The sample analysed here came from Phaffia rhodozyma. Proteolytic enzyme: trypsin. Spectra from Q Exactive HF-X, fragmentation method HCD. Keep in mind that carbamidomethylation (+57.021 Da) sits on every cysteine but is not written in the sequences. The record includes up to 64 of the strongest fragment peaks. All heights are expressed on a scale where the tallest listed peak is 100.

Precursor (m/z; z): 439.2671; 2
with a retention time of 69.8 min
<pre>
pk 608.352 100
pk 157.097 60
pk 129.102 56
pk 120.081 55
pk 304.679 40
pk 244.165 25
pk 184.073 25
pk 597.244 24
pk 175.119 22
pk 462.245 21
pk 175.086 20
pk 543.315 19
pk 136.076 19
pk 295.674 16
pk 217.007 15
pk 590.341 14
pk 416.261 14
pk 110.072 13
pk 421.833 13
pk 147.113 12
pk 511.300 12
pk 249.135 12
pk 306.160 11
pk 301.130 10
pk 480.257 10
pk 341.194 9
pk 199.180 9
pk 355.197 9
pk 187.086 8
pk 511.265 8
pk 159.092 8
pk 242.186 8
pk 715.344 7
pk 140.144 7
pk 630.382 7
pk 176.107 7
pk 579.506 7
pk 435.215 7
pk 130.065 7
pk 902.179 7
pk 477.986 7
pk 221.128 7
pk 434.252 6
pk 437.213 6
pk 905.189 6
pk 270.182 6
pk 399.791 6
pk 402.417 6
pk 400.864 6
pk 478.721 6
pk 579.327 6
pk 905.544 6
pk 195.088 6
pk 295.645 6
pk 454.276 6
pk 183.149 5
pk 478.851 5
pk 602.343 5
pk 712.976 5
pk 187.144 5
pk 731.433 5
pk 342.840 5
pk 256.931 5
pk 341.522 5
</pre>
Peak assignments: 147.113 is y1 +K; 341.194 is y3 +GH; 454.276 is y4 +I; 511.300 is y5 +G; 608.352 is y6 +P; 304.679 is y6++; 157.097 is b1 +(carb)-L; 270.182 is b2 +I; 129.102 is a1; 242.186 is a2; 462.245 is internal PGIGH; 110.072 is imm(H)
Call: (carb)-LIPGIGHK
Assignment confidence: high
Other contenders: n/a
Chemical formula: C40H68N12O10
Calculated mass: 876.5181 Da
Precursor error: +1.7 ppm
Bond coverage: 6 of 7
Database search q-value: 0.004
Order taken from the database: G6-H7